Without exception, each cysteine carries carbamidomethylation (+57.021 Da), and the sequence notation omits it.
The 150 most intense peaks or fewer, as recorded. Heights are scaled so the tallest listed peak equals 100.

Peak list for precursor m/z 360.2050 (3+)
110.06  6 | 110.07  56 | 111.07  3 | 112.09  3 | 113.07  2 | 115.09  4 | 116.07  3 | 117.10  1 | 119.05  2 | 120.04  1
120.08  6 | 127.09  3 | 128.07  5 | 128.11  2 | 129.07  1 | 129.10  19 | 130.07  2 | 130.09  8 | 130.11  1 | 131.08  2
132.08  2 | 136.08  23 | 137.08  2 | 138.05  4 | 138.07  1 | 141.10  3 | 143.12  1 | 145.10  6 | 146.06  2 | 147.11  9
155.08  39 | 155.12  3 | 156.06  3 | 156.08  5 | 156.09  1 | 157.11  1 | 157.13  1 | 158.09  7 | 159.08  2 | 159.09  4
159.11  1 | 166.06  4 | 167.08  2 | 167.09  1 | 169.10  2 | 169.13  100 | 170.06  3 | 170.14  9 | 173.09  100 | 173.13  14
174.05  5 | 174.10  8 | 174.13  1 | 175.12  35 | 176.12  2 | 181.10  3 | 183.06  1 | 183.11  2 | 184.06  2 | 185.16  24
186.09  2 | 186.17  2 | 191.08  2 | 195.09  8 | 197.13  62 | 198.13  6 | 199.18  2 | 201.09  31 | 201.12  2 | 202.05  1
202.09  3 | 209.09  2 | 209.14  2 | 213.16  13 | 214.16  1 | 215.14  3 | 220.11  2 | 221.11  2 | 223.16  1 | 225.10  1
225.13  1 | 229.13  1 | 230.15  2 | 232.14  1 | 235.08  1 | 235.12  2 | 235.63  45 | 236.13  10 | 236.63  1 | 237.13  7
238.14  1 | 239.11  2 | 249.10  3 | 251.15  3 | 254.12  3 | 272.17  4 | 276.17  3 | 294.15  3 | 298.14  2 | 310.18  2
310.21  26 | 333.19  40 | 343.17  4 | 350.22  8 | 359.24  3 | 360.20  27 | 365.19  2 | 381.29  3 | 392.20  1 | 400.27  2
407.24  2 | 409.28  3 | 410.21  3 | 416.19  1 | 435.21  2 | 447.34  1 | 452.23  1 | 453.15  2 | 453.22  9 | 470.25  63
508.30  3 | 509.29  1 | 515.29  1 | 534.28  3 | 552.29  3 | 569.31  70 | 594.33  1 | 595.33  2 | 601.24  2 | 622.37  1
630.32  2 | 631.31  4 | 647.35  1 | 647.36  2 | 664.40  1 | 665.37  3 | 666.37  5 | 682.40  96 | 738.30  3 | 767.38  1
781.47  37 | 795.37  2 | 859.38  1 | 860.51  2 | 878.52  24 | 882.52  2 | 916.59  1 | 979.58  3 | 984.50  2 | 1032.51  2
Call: AEPVLVHGTR [99%]
Modifications: none
Chemical formula: C47H79N15O14
Error: +0.1 ppm
Intensity explained: 72%
Bonds covered: 8 of 9
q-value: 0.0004
Protein's organism: Spodoptera frugiperda
Residues the ladder does not order: A1-E2
Marked peaks: H immonium 110.07; H immonium isotope 111.07; R-NH3 immonium 112.09; internal-GT-CO 131.08; y1-H2O 157.11; y1-NH3 158.09; internal-GT 159.08; internal-HG-CO 167.09; internal-PV-CO 169.13; internal-PV-CO isotope 170.14; a2 173.09; a2 isotope 174.10; y1 175.12; y1 isotope 176.12; internal-VL-CO 185.16; internal-VL-CO isotope 186.17; internal-HG 195.09; internal-PV 197.13; internal-PV isotope 198.13; b2 201.09; b2 isotope 202.09; internal-VH-CO 209.14; internal-VL 213.16; internal-VL isotope 214.16; y4++ 235.63; y4++ isotope 236.13; y4++ 2nd isotope 236.63; internal-VH 237.13; internal-VH isotope 238.14; y2 276.17; b3 298.14; internal-PVL 310.21; y3 333.19; internal-LVH 350.22; internal-LVHG 407.24; internal-PVLV 409.28; y4-H2O 452.23; y4-NH3 453.22; y4 470.25; y5-NH3 552.29; y5 569.31; y6-NH3 665.37; y6 682.40; y7 781.47; y8-H2O 860.51; y8 878.52

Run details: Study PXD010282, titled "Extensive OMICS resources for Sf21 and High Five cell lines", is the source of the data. The study covers Spodoptera frugiperda and Trichoplusia ni. Experimental condition: strain: Sf21; material: cells; extract: tryptic peptides, high pH reversed-phase prefractionated; method: MaxQuant Andromeda peak list, HCD FTMS. Digestion enzyme: trypsin. The software merged each recognised isotope cluster into one peak at charge 1.